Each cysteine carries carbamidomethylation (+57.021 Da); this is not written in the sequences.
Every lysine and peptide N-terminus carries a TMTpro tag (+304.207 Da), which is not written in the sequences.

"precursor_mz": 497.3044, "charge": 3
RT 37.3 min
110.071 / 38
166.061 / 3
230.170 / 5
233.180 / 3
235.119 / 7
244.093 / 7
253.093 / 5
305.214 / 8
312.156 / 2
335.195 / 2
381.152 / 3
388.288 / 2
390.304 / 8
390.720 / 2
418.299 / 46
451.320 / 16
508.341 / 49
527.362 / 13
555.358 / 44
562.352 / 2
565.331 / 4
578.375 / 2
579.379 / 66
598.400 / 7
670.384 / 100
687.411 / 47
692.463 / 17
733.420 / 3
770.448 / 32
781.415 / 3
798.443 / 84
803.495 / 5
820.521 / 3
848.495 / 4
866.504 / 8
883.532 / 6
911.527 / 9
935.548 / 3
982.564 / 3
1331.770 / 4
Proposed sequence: LHDQLAGK
Conf.: very strong, 99%
Mods: only the fixed ones
Formula: C54[13C]14H114N14[15N]4O18
Precursor mass error: +0.3 ppm
Matched intensity: 84%
Bonds covered: 7 of 7
Protein: Phosphatidylethanolamine-binding protein 1 (Pebp1, P31044)
Protein positions: 180-187
Species: Rattus norvegicus
Observed mass: 1488.891 Da
Peaks accounted for: 451.320: y1; 508.341: y2; 579.379: y3; 692.463: y4; 820.521: y5; 935.548: y6; 418.299: b1; 555.358: b2; 670.384: b3; 798.443: b4; 911.527: b5; 982.564: b6; 562.352: y3-NH3; 803.495: y5-NH3; 781.415: b4-NH3; 390.720: b4-H2O++; 390.304: a1; 527.362: a2; 770.448: a4; 883.532: a5; 244.093: internal DQ; 253.093: internal HD; 381.152: internal HDQ; 110.071: imm(H); 305.214: intact tag

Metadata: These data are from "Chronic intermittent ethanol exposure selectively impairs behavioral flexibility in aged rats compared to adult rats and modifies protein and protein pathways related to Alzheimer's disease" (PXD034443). The sample was obtained from Rattus norvegicus. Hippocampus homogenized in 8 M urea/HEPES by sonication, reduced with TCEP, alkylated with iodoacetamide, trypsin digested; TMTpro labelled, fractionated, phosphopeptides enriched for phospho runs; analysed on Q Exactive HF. Sample details: material: hippocampus; time: aged (70 weeks old at start); tmt mix: ethanol gavage and water gavage rats; fraction: 8. Protein digestion was performed with trypsin. The instrument used was Q Exactive HF.